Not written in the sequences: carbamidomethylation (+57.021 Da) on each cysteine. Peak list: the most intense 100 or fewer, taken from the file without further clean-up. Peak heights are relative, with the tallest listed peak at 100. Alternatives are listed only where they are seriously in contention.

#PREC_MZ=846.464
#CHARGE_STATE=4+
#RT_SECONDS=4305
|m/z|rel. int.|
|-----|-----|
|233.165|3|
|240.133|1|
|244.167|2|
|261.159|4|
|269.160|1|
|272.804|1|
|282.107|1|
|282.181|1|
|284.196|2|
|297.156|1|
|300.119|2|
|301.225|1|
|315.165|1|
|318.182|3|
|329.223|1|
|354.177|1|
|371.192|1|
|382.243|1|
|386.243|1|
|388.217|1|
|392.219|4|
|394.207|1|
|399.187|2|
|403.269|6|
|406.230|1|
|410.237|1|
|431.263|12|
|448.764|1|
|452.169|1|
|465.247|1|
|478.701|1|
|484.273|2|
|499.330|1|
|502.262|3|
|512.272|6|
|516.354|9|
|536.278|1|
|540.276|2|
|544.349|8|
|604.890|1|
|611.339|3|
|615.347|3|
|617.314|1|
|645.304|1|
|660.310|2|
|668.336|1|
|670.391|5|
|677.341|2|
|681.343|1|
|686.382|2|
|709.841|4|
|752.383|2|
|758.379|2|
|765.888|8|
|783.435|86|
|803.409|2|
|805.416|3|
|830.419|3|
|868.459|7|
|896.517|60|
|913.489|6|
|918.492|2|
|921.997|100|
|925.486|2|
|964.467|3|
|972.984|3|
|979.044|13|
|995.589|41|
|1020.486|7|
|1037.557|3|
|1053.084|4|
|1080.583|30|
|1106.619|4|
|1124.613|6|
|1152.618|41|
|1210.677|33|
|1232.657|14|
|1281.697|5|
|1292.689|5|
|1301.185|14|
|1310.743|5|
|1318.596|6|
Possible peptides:
#1 IFLGLPAAPGAAGSGFIPSDVLVSQVLPAINGSPK plus a sodium ion in place of a proton (+21.982 Da), site not determined (confidence 40%)
#2 anything else (confidence 60%)
Peak annotations:
244.167,y2
388.217,y4
502.262,y5
615.347,y6
686.382,y7
783.435,y8
392.219,y8++
896.517,y9
448.764,y9++
995.589,y10
1210.677,y12
921.997,y18++
1080.583,y21++
1152.618,y23++
261.159,b2
431.263,b4
544.349,b5
371.192,y4-NH3
1106.619,y11-NH3
913.489,y18-NH3++
233.165,a2
403.269,a4
516.354,a5
240.133,internal PAA
282.181,internal LPA
284.196,internal LGL
297.156,internal AAPG
315.165,internal VSQ
318.182,internal FLG
354.177,internal PGAAG
394.207,internal PAAPG
465.247,internal PAAPGA
540.276,internal PAINGS

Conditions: Proteins were proteolysed with trypsin. Acquisition was done on Q Exactive.